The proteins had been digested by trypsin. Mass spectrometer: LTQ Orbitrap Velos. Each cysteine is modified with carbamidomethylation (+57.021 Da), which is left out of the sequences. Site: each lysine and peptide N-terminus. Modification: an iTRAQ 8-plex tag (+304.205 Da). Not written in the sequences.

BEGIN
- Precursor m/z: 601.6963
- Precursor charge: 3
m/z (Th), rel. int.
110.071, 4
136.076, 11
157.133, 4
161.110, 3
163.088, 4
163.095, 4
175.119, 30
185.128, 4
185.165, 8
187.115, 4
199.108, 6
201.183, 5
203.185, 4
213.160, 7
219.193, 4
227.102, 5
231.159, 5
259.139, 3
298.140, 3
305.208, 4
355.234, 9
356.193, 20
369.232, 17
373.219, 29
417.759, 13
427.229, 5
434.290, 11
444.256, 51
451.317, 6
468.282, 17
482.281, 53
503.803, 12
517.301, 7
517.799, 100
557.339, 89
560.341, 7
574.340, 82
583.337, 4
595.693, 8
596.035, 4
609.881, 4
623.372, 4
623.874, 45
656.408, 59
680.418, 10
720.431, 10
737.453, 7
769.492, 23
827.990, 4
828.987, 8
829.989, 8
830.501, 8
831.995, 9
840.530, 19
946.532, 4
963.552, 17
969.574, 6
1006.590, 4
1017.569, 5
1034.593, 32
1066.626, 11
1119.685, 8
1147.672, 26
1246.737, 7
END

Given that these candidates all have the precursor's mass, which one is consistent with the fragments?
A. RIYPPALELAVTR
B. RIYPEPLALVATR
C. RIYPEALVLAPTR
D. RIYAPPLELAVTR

Option: C; peptide: RIYPEALVLAPTR. Matched b and y ion counts: 7 for A, 10 for B, 23 for C and 5 for D.

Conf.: 99%
Fragment annotation: y1+ 175.119 | y3+ 373.219 | y3++ 187.115 | y4+ 444.256 | y5+ 557.339 | y6+ 656.408 | y7+ 769.492 | y8+ 840.530 | y9+ 969.574 | y10+ 1066.626 | b1++ 231.159 | b3+ 737.453 | b3++ 369.232 | b4++ 417.759 | b5+ 963.552 | b5++ 482.281 | b6+ 1034.593 | b6++ 517.799 | b7+ 1147.672 | b7++ 574.340 | b8+ 1246.737 | b8++ 623.874 | b9++ 680.418 | y2-NH3+ 259.139 | y3-NH3+ 356.193 | y4-NH3+ 427.229 | b3-NH3+ 720.431 | b5-NH3+ 946.532 | b6-NH3+ 1017.569 | a6+ 1006.590 | a7+ 1119.685 | p-H2O+++ 595.693 | internal AL-CO 157.133 | internal AL 185.128 | internal LV-CO 185.165 | internal PT 199.108 | internal LV 213.160 | internal PE 227.102 | internal PEA 298.140 | internal PEALVL 623.372 | immonium Y 136.076